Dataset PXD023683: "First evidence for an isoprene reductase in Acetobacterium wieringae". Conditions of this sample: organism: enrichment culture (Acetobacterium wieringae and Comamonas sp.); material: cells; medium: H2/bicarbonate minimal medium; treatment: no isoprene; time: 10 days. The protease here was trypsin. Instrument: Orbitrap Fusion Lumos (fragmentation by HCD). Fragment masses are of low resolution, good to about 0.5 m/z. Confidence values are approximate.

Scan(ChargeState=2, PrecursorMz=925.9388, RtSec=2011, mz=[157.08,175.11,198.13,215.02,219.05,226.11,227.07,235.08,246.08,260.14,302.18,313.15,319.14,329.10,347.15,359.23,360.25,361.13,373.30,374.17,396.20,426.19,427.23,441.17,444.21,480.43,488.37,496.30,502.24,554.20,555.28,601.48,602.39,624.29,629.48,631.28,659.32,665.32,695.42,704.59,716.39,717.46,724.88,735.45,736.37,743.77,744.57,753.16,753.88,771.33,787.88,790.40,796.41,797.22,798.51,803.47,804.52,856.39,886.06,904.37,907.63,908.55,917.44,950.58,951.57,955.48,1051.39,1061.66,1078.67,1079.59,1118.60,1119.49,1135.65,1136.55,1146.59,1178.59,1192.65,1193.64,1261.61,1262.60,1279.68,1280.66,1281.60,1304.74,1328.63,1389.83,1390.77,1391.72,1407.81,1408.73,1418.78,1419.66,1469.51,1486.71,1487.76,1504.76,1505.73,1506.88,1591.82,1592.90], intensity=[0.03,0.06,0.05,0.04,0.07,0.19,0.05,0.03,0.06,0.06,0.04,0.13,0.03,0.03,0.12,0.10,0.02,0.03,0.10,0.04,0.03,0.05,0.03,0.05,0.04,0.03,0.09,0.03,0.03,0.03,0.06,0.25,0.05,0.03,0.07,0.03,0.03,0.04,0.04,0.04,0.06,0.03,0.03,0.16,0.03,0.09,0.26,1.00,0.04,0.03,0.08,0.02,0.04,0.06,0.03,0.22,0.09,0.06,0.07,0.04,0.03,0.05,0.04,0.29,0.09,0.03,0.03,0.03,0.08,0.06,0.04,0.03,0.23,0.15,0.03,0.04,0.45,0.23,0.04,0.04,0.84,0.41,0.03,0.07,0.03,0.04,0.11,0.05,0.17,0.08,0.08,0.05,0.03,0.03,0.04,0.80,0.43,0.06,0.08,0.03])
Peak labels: 157.08: y(1)-18, 175.11: y(1), 246.08: y(2), 260.14: b(3), 319.14: a(4), 329.10: b(4)-18, 347.15: b(4), 359.23: y(3), 360.25: y(3) 13C, 426.19: b(5)-18, 444.21: b(5), 488.37: y(4), 554.20: b(6)-18, 555.28: b(6)-17, 601.48: y(5), 602.39: y(5) 13C, 659.32: b(7), 753.16: y(14)^2, 796.41: y(15)^2, 803.47: y(7), 804.52: y(7) 13C, 950.58: y(8), 951.57: y(8) 13C, 1061.66: y(9)-17, 1078.67: y(9), 1079.59: y(9) 13C, 1135.65: y(10), 1136.55: y(10) 13C, 1192.65: y(11), 1193.64: y(11) 13C, 1261.61: y(12)-18, 1262.60: y(12)-17, 1279.68: y(12), 1280.66: y(12) 13C, 1389.83: y(13)-18, 1390.77: y(13)-17, 1391.72: y(13)-17 13C, 1407.81: y(13), 1408.73: y(13) 13C, 1486.71: y(14)-18, 1487.76: y(14)-17, 1504.76: y(14), 1505.73: y(14) 13C, 1591.82: y(15), 1592.90: y(15) 13C
First choice: GAMSPQSGGQFSDLEIAR - 99%
Precursor error: +0.1 ppm; Explained intensity: 71%; Bond coverage: 14 of 17; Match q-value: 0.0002